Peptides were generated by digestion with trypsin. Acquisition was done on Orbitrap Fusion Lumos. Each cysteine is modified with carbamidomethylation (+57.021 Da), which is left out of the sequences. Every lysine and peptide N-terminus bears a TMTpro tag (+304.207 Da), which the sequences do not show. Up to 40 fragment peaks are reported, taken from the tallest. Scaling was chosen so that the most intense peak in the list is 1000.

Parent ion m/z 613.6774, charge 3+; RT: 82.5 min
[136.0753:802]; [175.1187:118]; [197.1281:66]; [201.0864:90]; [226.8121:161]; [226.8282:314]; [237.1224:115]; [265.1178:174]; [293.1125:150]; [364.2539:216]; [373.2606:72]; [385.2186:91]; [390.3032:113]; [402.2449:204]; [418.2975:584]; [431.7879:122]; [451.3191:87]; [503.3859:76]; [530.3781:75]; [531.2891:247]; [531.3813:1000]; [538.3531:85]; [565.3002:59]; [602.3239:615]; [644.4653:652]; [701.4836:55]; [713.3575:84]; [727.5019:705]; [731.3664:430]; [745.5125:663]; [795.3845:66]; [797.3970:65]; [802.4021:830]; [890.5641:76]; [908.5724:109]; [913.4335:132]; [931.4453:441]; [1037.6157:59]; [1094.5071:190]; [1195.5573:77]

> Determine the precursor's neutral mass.
The calculation (m/z − 1.00728) × 3 returns 1838.010 Da.

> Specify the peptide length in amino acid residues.
Residue count: 13.

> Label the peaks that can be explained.
531.3813: b2, 802.4021: y7, 136.0753: imm. Y, 727.5019: b4-H2O, 745.5125: b4, 644.4653: b3, 602.3239: y5, 418.2975: b1, 931.4453: y8, 731.3664: y6, 531.2891: y4, 402.2449: y3, 1094.5071: y9, 265.1178: internal-TY, 293.1125: internal-YE, 913.4335: y8-H2O, 175.1187: y1, 237.1224: internal-TY-CO, 390.3032: a1, 908.5724: b5, 385.2186: y3-NH3, 201.0864: internal-EA, 713.3575: y6-H2O, 1195.5573: y10, 503.3859: a2, 890.5641: b5-H2O, 1037.6157: b6

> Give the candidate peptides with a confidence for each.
{"LILTYEAEAENIR": "99%"}